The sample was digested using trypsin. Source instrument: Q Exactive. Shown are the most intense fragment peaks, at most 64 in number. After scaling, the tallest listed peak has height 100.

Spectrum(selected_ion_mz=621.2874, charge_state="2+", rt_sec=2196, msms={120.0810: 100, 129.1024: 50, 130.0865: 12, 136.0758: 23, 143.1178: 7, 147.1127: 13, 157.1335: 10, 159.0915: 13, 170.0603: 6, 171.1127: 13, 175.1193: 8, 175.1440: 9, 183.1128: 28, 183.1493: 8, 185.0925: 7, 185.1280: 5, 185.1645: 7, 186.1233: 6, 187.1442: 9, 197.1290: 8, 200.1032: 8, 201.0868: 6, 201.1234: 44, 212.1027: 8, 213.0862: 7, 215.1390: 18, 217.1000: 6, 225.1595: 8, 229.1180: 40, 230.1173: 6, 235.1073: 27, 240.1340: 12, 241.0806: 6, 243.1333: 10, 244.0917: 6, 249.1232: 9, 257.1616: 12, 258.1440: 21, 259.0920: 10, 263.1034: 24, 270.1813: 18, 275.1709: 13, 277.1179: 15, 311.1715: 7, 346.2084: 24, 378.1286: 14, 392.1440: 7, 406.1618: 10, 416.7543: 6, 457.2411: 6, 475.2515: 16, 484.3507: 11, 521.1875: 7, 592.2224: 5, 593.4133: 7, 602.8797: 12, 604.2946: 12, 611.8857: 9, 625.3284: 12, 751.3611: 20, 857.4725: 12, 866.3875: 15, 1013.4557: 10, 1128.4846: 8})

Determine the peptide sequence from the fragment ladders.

Taking the precursor at m/z 621.2874 with its charge of 2+, we get a neutral mass of 1240.560 Da.

With water plus a proton (19.018) as the starting point, the y ladder from the C-terminus reads:
y1 147.1127: +128.0949 = K
y2 275.1709: +128.0582 = Q
y3 346.2084: +71.0375 = A
y4 475.2515: +129.0431 = E
y5 604.2946: +129.0431 = E
y6 751.3611: +147.0665 = F
y7 866.3875: +115.0264 = D
y8 1013.4557: +147.0682 = F
y9 1128.4846: +115.0289 = D
Spacing between the final y ion and MH+: 113.08 = L/I

Answer: the peptide is IDFDFEEAQK, with calculated mass 1240.561 Da. The steps do not tell L from I, so the letters chosen there are not shown by the ladders.

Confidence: almost certain
Marked peaks: {"imm. F": 120.0810, "y1-H2O": 129.1024, "y1-NH3": 130.0865, "y1": 147.1127, "a2": 201.1234, "b2": 229.1180, "y2-H2O": 257.1616, "y2-NH3": 258.1440, "y2": 275.1709, "y3": 346.2084, "DFD internal": 378.1286, "DFE internal": 392.1440, "FEE internal": 406.1618, "y4-H2O": 457.2411, "y4": 475.2515, "DFEE internal": 521.1875, "y5": 604.2946, "y6": 751.3611, "y7": 866.3875, "y8": 1013.4557, "y9": 1128.4846}